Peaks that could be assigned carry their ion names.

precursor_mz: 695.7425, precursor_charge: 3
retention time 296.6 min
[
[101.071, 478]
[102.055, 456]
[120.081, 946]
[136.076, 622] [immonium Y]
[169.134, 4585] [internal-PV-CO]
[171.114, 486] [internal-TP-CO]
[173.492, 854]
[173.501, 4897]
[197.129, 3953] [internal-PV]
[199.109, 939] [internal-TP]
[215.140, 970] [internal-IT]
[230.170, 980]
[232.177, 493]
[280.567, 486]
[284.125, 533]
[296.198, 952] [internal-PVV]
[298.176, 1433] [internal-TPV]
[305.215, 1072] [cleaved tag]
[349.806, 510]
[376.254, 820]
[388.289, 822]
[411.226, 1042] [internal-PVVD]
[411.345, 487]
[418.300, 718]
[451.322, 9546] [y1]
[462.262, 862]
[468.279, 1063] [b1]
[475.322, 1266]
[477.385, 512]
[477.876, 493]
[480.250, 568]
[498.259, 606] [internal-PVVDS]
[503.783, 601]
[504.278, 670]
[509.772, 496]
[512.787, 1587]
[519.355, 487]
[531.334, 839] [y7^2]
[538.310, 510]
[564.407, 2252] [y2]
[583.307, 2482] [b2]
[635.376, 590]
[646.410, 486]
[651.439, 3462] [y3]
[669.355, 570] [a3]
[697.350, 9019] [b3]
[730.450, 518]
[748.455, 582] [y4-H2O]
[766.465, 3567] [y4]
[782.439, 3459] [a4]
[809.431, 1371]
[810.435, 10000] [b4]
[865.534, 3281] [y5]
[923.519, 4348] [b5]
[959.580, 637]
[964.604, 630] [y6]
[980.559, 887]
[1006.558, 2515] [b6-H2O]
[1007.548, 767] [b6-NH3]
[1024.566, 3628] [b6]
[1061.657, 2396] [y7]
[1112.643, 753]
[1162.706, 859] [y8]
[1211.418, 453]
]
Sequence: (+304.21)-YDNLITPVVDSLK(+304.21) (prob. 0.99)
Mods: a TMTpro tag on the N-terminus and a TMTpro tag on K13; Molecular formula: C83[13C]14H159N17[15N]4O28; Precursor mass error: +2.0 ppm; Bond coverage: 12 of 12; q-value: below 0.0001; Measured neutral mass: 2084.206 Da

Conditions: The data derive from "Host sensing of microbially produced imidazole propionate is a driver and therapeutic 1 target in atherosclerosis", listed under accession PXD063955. Sample species: Mus musculus. The sample was digested using trypsin. MS/MS on Orbitrap Fusion, fragmentation by HCD.